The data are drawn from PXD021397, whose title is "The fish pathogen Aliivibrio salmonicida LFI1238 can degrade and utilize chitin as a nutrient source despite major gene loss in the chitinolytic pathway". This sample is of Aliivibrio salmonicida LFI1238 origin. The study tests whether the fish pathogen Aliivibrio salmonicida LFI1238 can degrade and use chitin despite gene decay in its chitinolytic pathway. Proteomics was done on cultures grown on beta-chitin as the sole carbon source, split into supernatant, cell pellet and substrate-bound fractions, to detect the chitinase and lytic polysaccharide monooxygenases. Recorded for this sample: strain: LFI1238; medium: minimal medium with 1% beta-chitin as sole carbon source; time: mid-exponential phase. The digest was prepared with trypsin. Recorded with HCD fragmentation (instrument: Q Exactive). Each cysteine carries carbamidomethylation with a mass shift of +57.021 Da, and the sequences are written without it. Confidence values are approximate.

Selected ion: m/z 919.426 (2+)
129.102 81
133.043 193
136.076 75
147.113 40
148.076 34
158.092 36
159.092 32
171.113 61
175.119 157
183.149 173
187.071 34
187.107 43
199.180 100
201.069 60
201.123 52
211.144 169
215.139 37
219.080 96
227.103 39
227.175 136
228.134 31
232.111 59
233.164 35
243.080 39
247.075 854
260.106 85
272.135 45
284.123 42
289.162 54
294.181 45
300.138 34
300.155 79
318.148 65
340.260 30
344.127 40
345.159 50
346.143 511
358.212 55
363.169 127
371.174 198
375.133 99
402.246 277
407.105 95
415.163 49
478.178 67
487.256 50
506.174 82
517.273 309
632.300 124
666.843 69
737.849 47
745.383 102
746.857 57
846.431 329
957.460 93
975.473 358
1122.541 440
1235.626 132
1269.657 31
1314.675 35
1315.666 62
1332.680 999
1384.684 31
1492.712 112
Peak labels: 133.043 = imm(C(cam)), 158.092 = y1-NH3, 175.119 = y1, 183.149 = PL-CO internal, 211.144 = PL internal, 215.139 = TL internal, 219.080 = a2, 228.134 = LN internal, 232.111 = VC-CO internal, 247.075 = b2, 260.106 = VC internal, 272.135 = y2-NH3, 289.162 = y2, 318.148 = a3, 346.143 = b3, 358.212 = PLF internal, 371.174 = CPL internal, 375.133 = DVC internal, 402.246 = y3, 478.178 = a4, 487.256 = PLFE internal, 506.174 = b4, 517.273 = y4, 632.300 = y5, 666.843 = y11++, 737.849 = y12-H2O++, 745.383 = y6, 746.857 = y12++, 846.431 = y7, 957.460 = y8-H2O, 975.473 = y8, 1122.541 = y9, 1235.626 = y10, 1314.675 = y11-H2O, 1332.680 = y11, 1492.712 = y12
Proposed sequence: MDVCPLFETLDDLNR
Match confidence: 0.99
Other candidates: -
Modifications: only the fixed ones; Monoisotopic mass: 1836.8386 Da; Bonds covered: 13 of 14; Protein: Phosphoenolpyruvate carboxylase (ppc, B6EMN4); Taxon: Aliivibrio salmonicida